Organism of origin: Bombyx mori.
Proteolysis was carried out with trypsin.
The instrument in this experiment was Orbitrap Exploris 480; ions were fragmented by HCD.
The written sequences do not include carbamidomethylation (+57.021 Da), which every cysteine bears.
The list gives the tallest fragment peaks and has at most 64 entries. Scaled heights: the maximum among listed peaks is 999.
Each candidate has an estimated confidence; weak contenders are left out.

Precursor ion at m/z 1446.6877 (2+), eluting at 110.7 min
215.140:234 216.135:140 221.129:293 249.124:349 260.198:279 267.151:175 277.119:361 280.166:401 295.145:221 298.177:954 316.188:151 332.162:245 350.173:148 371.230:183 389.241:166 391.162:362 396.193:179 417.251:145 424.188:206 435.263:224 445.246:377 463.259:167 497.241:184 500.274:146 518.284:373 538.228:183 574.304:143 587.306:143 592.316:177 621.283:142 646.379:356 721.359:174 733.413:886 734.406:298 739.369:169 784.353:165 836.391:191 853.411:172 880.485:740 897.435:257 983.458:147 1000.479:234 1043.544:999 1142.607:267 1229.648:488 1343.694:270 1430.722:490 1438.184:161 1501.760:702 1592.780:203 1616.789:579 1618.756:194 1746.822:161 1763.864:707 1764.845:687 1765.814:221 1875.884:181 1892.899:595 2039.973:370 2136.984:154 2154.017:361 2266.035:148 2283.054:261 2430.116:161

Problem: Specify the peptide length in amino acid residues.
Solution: Its length is 24 residues.

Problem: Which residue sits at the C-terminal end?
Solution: K = lysine.

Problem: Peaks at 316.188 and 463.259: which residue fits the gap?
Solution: They sit 147.071 apart, and that matches phenylalanine (F) (residue mass 147.068).

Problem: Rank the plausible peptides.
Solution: LTTFFENFEFDASNSVYFSKEEIK
Conf.: very high, 99%
Could also be: n/a

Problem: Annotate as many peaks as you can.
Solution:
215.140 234 b2
216.135 140 SK internal
221.129 293 TF-CO internal
249.124 349 TF internal
260.198 279 y2
267.151 175 FF-CO internal
277.119 361 FE internal
280.166 401 ?
295.145 221 FF internal
298.177 954 b3-H2O
316.188 151 b3
332.162 245 TTF-H2O internal
350.173 148 TTF internal
371.230 183 y3-H2O
389.241 166 y3
391.162 362 FEN internal
396.193 179 TFF internal
417.251 145 ?
424.188 206 FFE internal
435.263 224 a4
445.246 377 b4-H2O
463.259 167 b4
497.241 184 TTFF internal
500.274 146 y4-H2O
518.284 373 y4
538.228 183 ?
574.304 143 ?
587.306 143 ?
592.316 177 b5-H2O
621.283 142 ?
646.379 356 y5
721.359 174 b6-H2O
733.413 886 y6
734.406 298 ?
739.369 169 b6
784.353 165 ?
836.391 191 b7-NH3
853.411 172 b7
880.485 740 y7
897.435 257 ?
983.458 147 b8-NH3
1000.479 234 b8
1043.544 999 y8
1142.607 267 y9
1229.648 488 y10
1343.694 270 y11
1430.722 490 y12
1438.184 161 precursor-NH3 2+
1501.760 702 y13
1592.780 203 ?
1616.789 579 y14
1618.756 194 ?
1746.822 161 y15-NH3
1763.864 707 y15
1764.845 687 ?
1765.814 221 ?
1875.884 181 y16-NH3
1892.899 595 y16
2039.973 370 y17
2136.984 154 y18-NH3
2154.017 361 y18
2266.035 148 y19-NH3
2283.054 261 y19
2430.116 161 y20

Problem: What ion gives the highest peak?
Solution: For m/z 1043.544, the assignment is y8: the last 8 residues (YFSKEEIK), charge 1+.